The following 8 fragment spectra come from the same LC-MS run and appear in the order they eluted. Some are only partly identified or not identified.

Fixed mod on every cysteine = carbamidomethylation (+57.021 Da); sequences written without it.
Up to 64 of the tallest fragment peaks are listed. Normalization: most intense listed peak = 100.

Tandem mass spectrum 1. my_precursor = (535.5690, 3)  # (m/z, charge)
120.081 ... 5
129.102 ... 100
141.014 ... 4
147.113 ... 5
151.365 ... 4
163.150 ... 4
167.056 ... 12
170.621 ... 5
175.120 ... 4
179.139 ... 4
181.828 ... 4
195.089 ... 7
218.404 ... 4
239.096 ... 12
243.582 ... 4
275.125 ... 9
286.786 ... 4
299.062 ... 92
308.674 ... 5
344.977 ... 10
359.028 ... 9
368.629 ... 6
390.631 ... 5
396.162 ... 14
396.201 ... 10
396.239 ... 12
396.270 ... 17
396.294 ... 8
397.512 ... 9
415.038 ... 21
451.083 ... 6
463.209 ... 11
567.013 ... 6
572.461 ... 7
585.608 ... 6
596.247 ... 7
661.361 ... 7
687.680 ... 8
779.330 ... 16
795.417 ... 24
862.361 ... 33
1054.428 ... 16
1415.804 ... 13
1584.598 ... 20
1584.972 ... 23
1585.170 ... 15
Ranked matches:
* MKPGHQM(ox)ANMAGCR | 0.85
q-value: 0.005 | Measured neutral mass: 1603.685 Da | Order taken from the database: M1-G4, Q6-M7, A8-M10, A11-C13
Fragment assignments:
mz,ion
175.120,y1
463.209,y4
596.247,y10^2
779.330,y7
1054.428,y9

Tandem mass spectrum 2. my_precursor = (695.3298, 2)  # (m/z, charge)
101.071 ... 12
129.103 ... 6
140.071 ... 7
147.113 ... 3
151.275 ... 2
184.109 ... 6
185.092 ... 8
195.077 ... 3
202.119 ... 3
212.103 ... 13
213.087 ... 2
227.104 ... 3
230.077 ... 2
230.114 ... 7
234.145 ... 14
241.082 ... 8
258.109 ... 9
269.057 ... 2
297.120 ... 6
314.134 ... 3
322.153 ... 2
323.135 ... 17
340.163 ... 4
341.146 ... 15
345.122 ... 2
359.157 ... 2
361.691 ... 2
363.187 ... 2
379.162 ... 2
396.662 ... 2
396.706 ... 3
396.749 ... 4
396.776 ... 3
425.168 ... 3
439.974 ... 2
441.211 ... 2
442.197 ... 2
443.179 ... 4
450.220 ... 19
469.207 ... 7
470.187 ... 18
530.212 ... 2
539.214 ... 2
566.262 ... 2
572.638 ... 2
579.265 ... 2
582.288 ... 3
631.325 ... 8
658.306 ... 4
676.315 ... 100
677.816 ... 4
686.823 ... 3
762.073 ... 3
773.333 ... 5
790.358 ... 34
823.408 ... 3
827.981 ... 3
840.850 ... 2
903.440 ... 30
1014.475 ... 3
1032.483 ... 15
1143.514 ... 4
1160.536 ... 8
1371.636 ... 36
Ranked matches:
* QTQELNPESESK | 0.99
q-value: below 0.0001 | Measured neutral mass: 1388.645 Da | Order taken from the database: Q1-T2
Fragment assignments:
mz,ion
101.071,a1
129.103,y1-H2O
147.113,y1
202.119,a2
212.103,b2-H2O
213.087,b2-NH3
227.104,PE internal
230.114,b2
234.145,y2
258.109,QE internal
314.134,PES internal
340.163,b3-H2O
341.146,b3-NH3
359.157,TQE internal
363.187,y3
443.179,PESE internal
450.220,y4
469.207,b4-H2O
470.187,b4-NH3
530.212,PESES internal
579.265,y5
582.288,b5-H2O
658.306,y6-H2O
676.315,y6
773.333,y7-NH3
790.358,y7
903.440,y8
1014.475,y9-H2O
1032.483,y9
1143.514,y10-NH3
1160.536,y10

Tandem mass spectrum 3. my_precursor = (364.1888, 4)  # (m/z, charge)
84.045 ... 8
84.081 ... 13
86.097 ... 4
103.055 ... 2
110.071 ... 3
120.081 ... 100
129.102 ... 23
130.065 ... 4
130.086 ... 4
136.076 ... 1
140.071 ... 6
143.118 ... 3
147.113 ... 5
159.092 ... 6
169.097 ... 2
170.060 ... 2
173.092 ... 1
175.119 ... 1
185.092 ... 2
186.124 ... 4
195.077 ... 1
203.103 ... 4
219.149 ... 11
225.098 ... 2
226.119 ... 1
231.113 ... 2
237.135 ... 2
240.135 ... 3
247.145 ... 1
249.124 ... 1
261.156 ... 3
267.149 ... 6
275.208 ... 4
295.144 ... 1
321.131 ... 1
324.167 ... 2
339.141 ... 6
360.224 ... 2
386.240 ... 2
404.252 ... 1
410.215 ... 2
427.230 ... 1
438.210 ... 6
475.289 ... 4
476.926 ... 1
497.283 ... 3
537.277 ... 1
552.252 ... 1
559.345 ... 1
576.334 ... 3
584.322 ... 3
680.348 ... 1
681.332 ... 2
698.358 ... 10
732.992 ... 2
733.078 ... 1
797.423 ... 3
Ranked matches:
* ETGKWEFTAEKK | 0.90
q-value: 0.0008 | Measured neutral mass: 1452.726 Da | Order taken from the database: E1-F7
Fragment assignments:
mz,ion
84.045,Imm-E-H2O
84.081,Imm-K-NH3
120.081,Imm-F
129.102,y1-H2O
130.086,y1-NH3
147.113,y1
159.092,Imm-W
173.092,TA internal
186.124,GK internal
203.103,a2
231.113,FT-H2O internal
249.124,FT internal
275.208,y2
386.240,y3-H2O
404.252,y3
475.289,y4
576.334,y5
Further peaks fit a co-eluting peptide: FFVNSHVNK (3+), giving y2 261.156, b2 295.144, y3 360.224, y4 497.283, y6 698.358, y7 797.423

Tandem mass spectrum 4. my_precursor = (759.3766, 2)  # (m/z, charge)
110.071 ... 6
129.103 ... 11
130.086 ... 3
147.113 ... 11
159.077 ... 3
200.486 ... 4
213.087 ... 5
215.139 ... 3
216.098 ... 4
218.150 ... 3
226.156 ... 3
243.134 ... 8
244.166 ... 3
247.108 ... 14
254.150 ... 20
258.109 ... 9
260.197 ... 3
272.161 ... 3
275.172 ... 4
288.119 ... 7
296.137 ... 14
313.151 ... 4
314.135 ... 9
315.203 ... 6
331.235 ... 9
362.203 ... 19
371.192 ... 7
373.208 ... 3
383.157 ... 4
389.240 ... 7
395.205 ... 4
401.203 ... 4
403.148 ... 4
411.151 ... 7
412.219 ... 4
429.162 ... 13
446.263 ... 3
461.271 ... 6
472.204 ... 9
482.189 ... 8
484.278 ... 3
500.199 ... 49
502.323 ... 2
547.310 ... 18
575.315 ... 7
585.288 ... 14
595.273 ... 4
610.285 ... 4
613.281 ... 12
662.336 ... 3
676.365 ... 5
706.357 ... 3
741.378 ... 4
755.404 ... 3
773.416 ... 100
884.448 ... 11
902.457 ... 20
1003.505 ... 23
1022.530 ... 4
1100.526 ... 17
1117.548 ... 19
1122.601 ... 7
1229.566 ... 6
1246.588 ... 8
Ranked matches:
* GTLENTEPTNVSGAK | 0.99
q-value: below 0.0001 | Measured neutral mass: 1516.739 Da | Order taken from the database: G1-T2
Fragment assignments:
mz,ion
129.103,y1-H2O
130.086,y1-NH3
147.113,y1
159.077,b2
215.139,TL internal
216.098,NT internal
218.150,y2
243.134,LE internal
244.166,a3
254.150,b3-H2O
272.161,b3
275.172,y3
313.151,PTN internal
362.203,y4
373.208,a4
401.203,b4
412.219,PTNV internal
461.271,y5
575.315,y6
676.365,y7
755.404,y8-H2O
773.416,y8
884.448,y9-H2O
902.457,y9
1003.505,y10
1100.526,y11-NH3
1117.548,y11
1229.566,y12-NH3
1246.588,y12

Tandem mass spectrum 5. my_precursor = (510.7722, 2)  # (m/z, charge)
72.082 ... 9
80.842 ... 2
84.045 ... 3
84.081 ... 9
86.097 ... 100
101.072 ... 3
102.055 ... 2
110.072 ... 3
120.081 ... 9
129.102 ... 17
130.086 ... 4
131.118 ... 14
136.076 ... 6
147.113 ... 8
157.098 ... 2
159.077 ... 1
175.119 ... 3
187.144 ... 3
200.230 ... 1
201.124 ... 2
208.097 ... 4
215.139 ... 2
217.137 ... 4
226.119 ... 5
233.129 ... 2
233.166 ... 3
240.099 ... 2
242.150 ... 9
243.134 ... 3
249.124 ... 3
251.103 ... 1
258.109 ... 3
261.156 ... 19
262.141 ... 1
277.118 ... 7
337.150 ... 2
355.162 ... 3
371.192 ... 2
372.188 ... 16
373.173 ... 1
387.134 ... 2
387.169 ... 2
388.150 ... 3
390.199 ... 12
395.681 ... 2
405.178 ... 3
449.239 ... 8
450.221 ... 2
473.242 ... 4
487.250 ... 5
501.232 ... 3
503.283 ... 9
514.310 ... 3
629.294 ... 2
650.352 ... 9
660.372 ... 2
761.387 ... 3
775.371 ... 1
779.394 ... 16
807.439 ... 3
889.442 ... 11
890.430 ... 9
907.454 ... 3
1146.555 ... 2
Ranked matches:
* IQEFIENK | 0.99
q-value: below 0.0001 | Measured neutral mass: 1019.530 Da | Order taken from the database: none
Fragment assignments:
mz,ion
84.045,Imm-E-H2O
84.081,Imm-K-NH3
86.097,Imm-L/I
101.072,Imm-Q
102.055,Imm-E
120.081,Imm-F
129.102,y1-H2O
130.086,y1-NH3
147.113,y1
215.139,IE-CO internal
240.099,QE-H2O internal
242.150,b2
243.134,IE internal
249.124,EF-CO internal
258.109,QE internal
261.156,y2
277.118,EF internal
371.192,b3
372.188,y3-H2O
373.173,y3-NH3
387.169,QEF-H2O internal
390.199,y3
405.178,QEF internal
501.232,b4-NH3
503.283,y4
650.352,y5
761.387,y6-H2O
779.394,y6
889.442,y7-H2O
890.430,y7-NH3
907.454,y7

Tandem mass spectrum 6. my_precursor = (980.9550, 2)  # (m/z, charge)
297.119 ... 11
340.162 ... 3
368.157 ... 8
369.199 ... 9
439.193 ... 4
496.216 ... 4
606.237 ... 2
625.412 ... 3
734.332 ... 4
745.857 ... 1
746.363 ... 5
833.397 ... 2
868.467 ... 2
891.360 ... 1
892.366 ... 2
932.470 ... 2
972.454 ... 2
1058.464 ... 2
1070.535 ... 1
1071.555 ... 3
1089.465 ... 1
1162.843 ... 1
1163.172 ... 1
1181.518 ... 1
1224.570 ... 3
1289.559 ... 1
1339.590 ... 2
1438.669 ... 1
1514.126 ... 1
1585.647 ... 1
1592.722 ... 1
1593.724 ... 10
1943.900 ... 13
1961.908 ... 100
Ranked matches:
* AFHDTGFDGYIRPDHGR | 0.60
Measured neutral mass: 1959.895 Da
Fragment assignments:
mz,ion
369.199,y3
745.857,y13^2
891.360,b8
972.454,p-NH3^2
1070.535,y9
1592.722,b14

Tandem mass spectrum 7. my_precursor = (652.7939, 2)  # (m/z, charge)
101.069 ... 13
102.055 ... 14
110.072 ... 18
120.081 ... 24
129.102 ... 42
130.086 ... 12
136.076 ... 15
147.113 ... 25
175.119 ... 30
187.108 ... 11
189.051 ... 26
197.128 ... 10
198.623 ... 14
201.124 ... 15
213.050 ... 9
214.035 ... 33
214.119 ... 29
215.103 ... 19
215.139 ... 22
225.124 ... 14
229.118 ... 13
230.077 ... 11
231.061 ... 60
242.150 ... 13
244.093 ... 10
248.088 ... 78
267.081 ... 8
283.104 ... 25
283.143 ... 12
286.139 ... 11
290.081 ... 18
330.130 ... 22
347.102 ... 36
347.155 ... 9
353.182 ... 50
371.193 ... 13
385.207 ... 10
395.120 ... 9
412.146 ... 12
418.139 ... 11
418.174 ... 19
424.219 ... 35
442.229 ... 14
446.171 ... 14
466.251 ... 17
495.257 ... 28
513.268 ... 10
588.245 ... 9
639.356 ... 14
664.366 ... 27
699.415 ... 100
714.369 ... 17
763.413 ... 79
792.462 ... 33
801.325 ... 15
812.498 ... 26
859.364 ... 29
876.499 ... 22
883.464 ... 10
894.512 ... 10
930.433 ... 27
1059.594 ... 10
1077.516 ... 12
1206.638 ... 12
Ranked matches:
* ELQAACEGVVND | 0.99
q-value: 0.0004 | Measured neutral mass: 1303.573 Da | Order taken from the database: E1-Q3, C6-G8, N11-D12
Fragment assignments:
mz,ion
102.055,a1
215.139,a2
225.124,b2-H2O
230.077,y2-H2O
231.061,y2-NH3
248.088,y2
330.130,y3-NH3
347.102,CEG internal
347.155,y3
353.182,b3-H2O
371.193,b3
385.207,EGVV internal
418.139,ACEG internal
424.219,b4-H2O
442.229,b4
446.171,CEGV internal
495.257,b5-H2O
513.268,b5
859.364,b8
Further peaks fit a co-eluting peptide: VDADIKFEQIK (2+), giving y1 147.113, b2 215.103, b3 286.139, y5 664.366, y6 792.462, y10 1206.638

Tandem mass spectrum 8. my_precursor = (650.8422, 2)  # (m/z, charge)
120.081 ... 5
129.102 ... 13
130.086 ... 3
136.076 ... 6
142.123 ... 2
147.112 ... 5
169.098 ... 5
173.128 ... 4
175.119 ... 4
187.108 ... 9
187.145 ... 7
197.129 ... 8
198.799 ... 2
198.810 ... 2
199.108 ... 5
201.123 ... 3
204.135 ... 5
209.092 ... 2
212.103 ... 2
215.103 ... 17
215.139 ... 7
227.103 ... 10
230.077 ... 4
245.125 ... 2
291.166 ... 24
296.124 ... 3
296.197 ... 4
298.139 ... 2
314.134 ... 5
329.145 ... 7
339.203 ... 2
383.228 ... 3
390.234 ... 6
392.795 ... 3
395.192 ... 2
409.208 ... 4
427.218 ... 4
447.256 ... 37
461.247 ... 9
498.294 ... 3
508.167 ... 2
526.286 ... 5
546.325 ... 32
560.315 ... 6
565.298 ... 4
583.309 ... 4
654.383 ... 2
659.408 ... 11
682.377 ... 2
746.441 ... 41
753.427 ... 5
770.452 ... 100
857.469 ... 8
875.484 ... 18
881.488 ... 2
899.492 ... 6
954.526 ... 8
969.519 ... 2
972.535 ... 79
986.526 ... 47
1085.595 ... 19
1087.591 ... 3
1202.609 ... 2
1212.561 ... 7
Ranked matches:
* VDNPESLVGVSGK | 0.99
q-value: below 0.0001 | Measured neutral mass: 1299.670 Da | Order taken from the database: V1-D2
Fragment assignments:
mz,ion
129.102,y1-H2O
130.086,y1-NH3
147.112,y1
173.128,SL-CO internal
187.108,a2
199.108,PE-CO internal
201.123,SL internal
204.135,y2
209.092,PE-H2O internal
212.103,NP internal
215.103,b2
227.103,PE internal
230.077,DN internal
291.166,y3
296.124,PES-H2O internal
314.134,PES internal
329.145,b3
390.234,y4
427.218,PESL internal
447.256,y5
526.286,PESLV internal
546.325,y6
583.309,PESLVG internal
659.408,y7
746.441,y8
857.469,y9-H2O
875.484,y9
954.526,y10-H2O
972.535,y10
Further peaks fit a co-eluting peptide: LTVSEPLVTGQR (2+), giving y1 175.119, b2 215.139, y4 461.247, y5 560.315, y7 770.452, y8 899.492, y9 986.526, y10 1085.595

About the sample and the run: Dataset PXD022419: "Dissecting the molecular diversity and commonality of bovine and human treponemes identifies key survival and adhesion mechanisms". Enzymatic digestion was performed using trypsin. Spectra were acquired on Q Exactive.